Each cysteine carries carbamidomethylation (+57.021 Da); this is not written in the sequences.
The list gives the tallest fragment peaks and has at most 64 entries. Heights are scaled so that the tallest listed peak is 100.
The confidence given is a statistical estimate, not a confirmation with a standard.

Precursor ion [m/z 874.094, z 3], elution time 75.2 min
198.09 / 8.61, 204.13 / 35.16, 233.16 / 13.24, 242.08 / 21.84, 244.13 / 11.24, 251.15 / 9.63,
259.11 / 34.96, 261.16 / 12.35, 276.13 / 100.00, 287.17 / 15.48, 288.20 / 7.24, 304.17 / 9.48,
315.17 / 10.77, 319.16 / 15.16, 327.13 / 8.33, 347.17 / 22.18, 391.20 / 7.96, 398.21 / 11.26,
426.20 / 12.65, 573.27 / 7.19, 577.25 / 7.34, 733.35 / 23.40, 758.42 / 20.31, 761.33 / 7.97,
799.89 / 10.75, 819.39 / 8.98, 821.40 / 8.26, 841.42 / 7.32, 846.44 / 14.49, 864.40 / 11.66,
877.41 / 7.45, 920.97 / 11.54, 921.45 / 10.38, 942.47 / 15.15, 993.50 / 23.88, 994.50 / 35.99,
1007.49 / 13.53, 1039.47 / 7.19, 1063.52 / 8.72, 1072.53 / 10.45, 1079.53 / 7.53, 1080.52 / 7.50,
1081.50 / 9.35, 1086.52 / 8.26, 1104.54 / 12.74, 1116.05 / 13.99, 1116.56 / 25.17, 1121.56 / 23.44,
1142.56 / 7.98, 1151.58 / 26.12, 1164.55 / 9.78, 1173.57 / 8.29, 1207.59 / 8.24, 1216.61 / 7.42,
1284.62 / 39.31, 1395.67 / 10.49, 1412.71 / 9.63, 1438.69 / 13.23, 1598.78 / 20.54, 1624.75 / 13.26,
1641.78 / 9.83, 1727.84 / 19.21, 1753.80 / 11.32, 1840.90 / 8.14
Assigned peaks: none
Leading candidate: no reliable match
Neutral mass: 2619.260 Da

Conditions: The origin of the sample is Dreissena polymorpha. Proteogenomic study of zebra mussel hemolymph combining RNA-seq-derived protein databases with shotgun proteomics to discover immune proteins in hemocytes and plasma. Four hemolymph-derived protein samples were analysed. Digestion protease: trypsin. Recorded on Q Exactive.